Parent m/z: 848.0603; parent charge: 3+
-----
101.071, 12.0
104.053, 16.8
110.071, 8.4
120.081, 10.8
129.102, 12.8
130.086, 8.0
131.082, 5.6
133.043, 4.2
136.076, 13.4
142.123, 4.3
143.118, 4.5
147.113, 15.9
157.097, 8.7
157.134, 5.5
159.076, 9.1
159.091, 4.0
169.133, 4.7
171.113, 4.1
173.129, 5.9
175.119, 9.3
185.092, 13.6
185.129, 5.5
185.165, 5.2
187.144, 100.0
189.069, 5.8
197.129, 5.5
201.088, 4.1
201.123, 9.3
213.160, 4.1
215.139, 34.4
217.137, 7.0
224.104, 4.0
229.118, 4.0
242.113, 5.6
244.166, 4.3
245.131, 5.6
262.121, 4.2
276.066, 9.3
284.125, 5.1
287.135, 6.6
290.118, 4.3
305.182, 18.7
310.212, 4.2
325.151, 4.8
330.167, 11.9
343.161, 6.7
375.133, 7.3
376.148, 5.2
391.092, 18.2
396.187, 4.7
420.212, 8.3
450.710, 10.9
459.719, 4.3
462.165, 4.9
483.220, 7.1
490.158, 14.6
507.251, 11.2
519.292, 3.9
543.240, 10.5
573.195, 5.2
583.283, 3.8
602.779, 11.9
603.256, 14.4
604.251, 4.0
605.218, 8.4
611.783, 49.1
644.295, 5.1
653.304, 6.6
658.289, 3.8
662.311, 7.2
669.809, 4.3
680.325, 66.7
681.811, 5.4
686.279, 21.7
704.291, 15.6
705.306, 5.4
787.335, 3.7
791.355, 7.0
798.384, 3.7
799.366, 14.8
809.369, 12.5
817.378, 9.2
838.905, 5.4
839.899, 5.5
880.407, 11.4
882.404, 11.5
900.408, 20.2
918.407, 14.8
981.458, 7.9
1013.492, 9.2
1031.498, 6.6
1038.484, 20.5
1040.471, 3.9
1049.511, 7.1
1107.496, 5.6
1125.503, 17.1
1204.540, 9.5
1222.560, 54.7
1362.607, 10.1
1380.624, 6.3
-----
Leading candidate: TIDC(+57.02)DVITLMGTPSGTAEPYDGTK (very high, 99%)
Molecular formula: C107H172N26O41S2 | Theoretical neutral mass: 2541.1615 Da | Precursor error: -0.9 ppm | Cleavages seen: 18 of 23 | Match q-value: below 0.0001 | Measured neutral mass: 2541.159 Da | Order taken from the database: T1-I2, C4-D5, T8-L9, P19-Y20, G22-T23
Marked peaks: a2 at 187.144; y6 at 680.325; y12 at 1222.560; y12++ at 611.783; b2 at 215.139; b6-H2O at 686.279; y10 at 1038.484; b8-H2O at 900.408; y3 at 305.182; internal DC(+57.02)D at 391.092; y11 at 1125.503; Imm-M at 104.053; y1 at 147.113; b6 at 704.291; b7-H2O at 799.366; internal DC(+57.02)DV at 490.158; internal PS at 185.092; Imm-Y at 136.076; y1-H2O at 129.102; y7 at 809.369; b3 at 330.167; y12-H2O++ at 602.779; y8 at 880.407; internal PSGTAE at 543.240; y14-H2O at 1362.607; y12-H2O at 1204.540; internal ID-CO at 201.123; internal DC(+57.02) at 276.066; b9-H2O at 1013.492; b7 at 817.378; internal GT at 159.076; internal PS-CO at 157.097; b5 at 605.218; y4 at 420.212; y1-NH3 at 130.086; y9 at 981.458; internal C(+57.02)DV at 375.133; y13++ at 662.311; y7-H2O at 791.355; internal LM-CO at 217.137; internal GTPS at 343.161; y13-H2O++ at 653.304; b9 at 1031.498; y14 at 1380.624; internal MG at 189.069; internal LM at 245.131; y11-H2O at 1107.496; internal GT-CO at 131.082; internal PSG at 242.113; b2-H2O at 197.129; y14-H2O++ at 681.811; internal VI-CO at 185.165; internal PYD at 376.148; y7-H2O++ at 396.187; internal MGT at 290.118; Imm-C(cam) at 133.043; internal VI at 213.160; internal AE at 201.088; internal PSG-H2O at 224.104; internal ID at 229.118

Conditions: The study's record names Homo sapiens and Mus musculus. Conditions of this sample: material: pancreatic islets. The peptides come from proteins digested with trypsin. Instrument: Q Exactive; fragmentation: HCD.